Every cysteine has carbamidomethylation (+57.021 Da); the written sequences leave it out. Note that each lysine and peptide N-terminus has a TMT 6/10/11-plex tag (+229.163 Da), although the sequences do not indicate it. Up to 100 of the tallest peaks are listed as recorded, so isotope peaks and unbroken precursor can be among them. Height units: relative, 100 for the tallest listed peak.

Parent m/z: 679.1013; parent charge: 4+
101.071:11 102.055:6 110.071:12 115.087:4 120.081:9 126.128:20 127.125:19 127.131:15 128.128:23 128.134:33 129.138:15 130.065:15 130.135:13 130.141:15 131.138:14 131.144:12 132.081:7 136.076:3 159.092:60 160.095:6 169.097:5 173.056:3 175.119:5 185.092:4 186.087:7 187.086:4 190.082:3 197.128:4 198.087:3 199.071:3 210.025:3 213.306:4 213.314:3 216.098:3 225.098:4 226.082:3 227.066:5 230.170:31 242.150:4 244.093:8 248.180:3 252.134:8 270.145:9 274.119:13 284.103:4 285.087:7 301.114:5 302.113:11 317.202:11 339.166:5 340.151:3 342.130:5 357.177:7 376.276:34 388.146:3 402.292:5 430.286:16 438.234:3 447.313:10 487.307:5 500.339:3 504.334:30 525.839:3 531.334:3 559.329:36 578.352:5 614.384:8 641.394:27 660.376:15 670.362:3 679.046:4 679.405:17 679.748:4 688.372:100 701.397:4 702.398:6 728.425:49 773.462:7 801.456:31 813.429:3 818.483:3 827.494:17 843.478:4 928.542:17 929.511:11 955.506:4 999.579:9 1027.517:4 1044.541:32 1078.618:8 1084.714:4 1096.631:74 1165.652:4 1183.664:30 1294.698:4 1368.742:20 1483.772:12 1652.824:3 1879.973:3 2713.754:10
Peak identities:
imm. Q 101.071
imm. E 102.055
imm. H 110.071
reporter ion 126.128
reporter ion 127.125
reporter ion 127.131
reporter ion 128.128
reporter ion 128.134
reporter ion 129.138
reporter ion 130.135
reporter ion 130.141
reporter ion 131.138
reporter ion 131.144
imm. W 159.092
imm. W isotope 160.095
internal-PA 169.097
internal-DG 173.056
internal-SP 185.092
internal-GQ 186.087
internal-QS-H2O 198.087
internal-QS 216.098
internal-SH 225.098
cleaved tag 230.170
internal-LQ 242.150
internal-QD 244.093
internal-PAT-H2O 252.134
internal-PAT 270.145
internal-DW-CO 274.119
internal-DGQ 301.114
internal-DW 302.113
b1 317.202
internal-LQD 357.177
y1 376.276
internal-DGQS 388.146
a2 402.292
b2 430.286
y2-NH3 487.307
y2 504.334
a3 531.334
b3 559.329
y3 641.394
a4 660.376
b4-H2O 670.362
b4 688.372
y4 728.425
a5 773.462
b5 801.456
y5 827.494
y6 928.542
b6 929.511
y7 999.579
b7-NH3 1027.517
b7 1044.541
y8-H2O 1078.618
y8 1096.631
y9-H2O 1165.652
y9 1183.664
y10-NH3 1294.698
y11 1368.742
y12 1483.772
y13-NH3 1652.824
Match: SIEELQDWDGQSPATVSHQK
P(correct): 99%
Elemental formula: C112[13C]8H187N29[15N]2O40
Theoretical neutral mass: 2712.3761 Da
Backbone bonds with an ion: 18 of 19
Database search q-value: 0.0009
From protein: Dihydropyrimidine dehydrogenase [NADP(+)] (DPYD, Q12882)
Residues: 842-861
Protein's organism: Homo sapiens
Precursor neutral mass: 2712.376 Da
Order taken from the database: G10-Q11

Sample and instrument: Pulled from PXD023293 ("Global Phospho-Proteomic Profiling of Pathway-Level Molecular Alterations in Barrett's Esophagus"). Sample source (organism): Homo sapiens. Conditions of this sample: material: esophageal biopsy; multiplexed: Barrett's esophagus, paired adjacent normal and non-Barrett's control biopsies. Proteins were subjected to digestion with trypsin. Instrument: Q Exactive HF-X. Peaks come from MaxQuant's processed lists, in which most multiply charged fragments are given as 1+.